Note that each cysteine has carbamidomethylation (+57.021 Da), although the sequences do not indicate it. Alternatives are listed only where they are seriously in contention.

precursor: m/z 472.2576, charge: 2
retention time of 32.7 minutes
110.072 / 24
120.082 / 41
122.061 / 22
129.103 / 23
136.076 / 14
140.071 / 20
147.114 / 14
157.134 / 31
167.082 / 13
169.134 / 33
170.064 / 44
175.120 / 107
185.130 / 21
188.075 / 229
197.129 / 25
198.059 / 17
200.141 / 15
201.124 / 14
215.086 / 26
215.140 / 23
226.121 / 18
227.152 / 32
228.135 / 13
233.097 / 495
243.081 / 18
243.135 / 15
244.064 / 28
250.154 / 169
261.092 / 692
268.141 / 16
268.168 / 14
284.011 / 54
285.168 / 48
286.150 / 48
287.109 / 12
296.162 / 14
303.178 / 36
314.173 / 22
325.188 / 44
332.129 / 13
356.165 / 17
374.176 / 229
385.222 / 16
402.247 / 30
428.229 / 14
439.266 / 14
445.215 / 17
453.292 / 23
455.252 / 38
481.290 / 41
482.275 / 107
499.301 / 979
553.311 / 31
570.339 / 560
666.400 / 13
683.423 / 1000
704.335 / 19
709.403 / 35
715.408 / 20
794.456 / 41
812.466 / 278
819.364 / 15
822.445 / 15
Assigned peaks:
175.120 → y(1)
303.178 → y(2)
402.247 → y(3)
499.301 → y(4)
250.154 → y(4)^2
570.339 → y(5)
683.423 → y(6)
812.466 → y(7)
261.092 → b(2)
374.176 → b(3)
445.215 → b(4)
285.168 → y(2)-H2O
286.150 → y(2)-NH3
385.222 → y(3)-NH3
481.290 → y(4)-H2O
482.275 → y(4)-NH3
553.311 → y(5)-NH3
666.400 → y(6)-NH3
794.456 → y(7)-H2O
243.081 → b(2)-H2O
356.165 → b(3)-H2O
233.097 → a(2)
157.134 → internal-LA-CO
169.134 → internal-PV-CO
185.130 → internal-LA
197.129 → internal-PV
200.141 → internal-VQ-CO
215.140 → internal-EL-CO
228.135 → internal-VQ
243.135 → internal-EL
268.168 → internal-APV
296.162 → internal-ELA-H2O
314.173 → internal-ELA
325.188 → internal-PVQ
Interpretation: MELAPVQR
Estimated probability: 99%
Molecular formula: C40H70N12O12S
Calculated monoisotopic mass: 942.4957 Da
Mass error: +5.3 ppm
Intensity explained: 86%
Order taken from the database: none

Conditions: Species of origin: Homo sapiens. Note that fragmentation was by HCD.